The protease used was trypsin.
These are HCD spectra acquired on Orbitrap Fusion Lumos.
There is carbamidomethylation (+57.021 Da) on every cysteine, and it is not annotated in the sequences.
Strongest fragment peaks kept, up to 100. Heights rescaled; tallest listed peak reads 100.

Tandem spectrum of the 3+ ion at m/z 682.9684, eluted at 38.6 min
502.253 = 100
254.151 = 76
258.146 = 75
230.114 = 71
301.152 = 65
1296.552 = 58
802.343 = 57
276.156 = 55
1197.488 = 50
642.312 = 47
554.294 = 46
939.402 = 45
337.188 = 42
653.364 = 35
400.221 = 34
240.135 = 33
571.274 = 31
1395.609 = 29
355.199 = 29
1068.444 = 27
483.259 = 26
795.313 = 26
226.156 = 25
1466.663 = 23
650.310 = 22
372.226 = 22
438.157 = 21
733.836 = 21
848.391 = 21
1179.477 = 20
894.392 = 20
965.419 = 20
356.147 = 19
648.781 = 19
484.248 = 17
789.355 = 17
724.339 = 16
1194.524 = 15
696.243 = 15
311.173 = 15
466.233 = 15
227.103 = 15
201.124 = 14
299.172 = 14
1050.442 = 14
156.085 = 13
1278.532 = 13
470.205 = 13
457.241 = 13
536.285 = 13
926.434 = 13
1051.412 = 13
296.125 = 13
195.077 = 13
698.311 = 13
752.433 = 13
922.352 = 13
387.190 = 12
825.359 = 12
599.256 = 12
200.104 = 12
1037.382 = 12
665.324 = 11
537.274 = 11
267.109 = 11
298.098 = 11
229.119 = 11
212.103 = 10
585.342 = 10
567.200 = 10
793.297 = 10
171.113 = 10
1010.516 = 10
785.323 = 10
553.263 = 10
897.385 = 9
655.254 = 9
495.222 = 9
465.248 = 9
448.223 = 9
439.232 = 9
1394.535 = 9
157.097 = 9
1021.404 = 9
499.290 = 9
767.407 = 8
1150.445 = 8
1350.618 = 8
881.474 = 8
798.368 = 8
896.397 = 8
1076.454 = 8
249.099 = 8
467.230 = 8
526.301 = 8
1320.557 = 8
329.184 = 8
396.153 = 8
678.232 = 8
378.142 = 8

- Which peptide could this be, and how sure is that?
  PGVTQAVVEEHCAS[Phospho]PEEK, probability 0.99

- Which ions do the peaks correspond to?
  276.156: y2+ +EK; 502.253: y4+ +PE; 1037.382: y8+; 1394.535: y11+ +VEE; 897.385: y15++; 254.151: b3+ +PGV; 355.199: b4+ +T; 483.259: b5+ +Q; 554.294: b6+ +A; 653.364: b7+ +V; 752.433: b8+ +V; 881.474: b9+ +E; 1010.516: b10+ +E; 258.146: y2-H2O+; 387.190: y3-H2O+; 571.274: y5-H3PO4+; 642.312: y6-H3PO4+; 802.343: y7-H3PO4+; 939.402: y8-H3PO4+; 470.205: y8-H3PO4++; 1068.444: y9-H3PO4+; 1197.488: y10-H3PO4+; 1296.552: y11-H3PO4+; 648.781: y11-H3PO4++; 698.311: y12-H3PO4++; 1466.663: y13-H3PO4+; 733.836: y13-H3PO4++; 848.391: y15-H3PO4++; 926.434: y17-H3PO4++; 337.188: b4-H2O+; 465.248: b5-H2O+; 466.233: b5-NH3+; 536.285: b6-H2O+; 537.274: b6-NH3+; 724.339: b14-H3PO4++; 226.156: a3+; 526.301: a6+; 650.310: p-H3PO4+++; 157.097: internal GV; 171.113: internal AV; 200.104: internal QA; 201.124: internal VT; 212.103: internal TQ-H2O; 227.103: internal PE; 229.119: internal VE; 230.114: internal TQ; 249.099: internal EH-H2O; 267.109: internal EH; 298.098: internal HC; 299.172: internal QAV; 301.152: internal TQA; 311.173: internal VTQ-H2O; 329.184: internal VTQ; 356.147: internal PEE; 378.142: internal EEH-H2O; 396.153: internal EEH; 400.221: internal VTQA; 495.222: internal VEEH

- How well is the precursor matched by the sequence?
  Referenced to the computed m/z of 682.9661, the error is +3.3 ppm.

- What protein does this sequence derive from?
  Microtubule-associated protein 1B (Map1b, P14873), residues 1294 to 1311.

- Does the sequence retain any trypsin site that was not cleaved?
  Zero.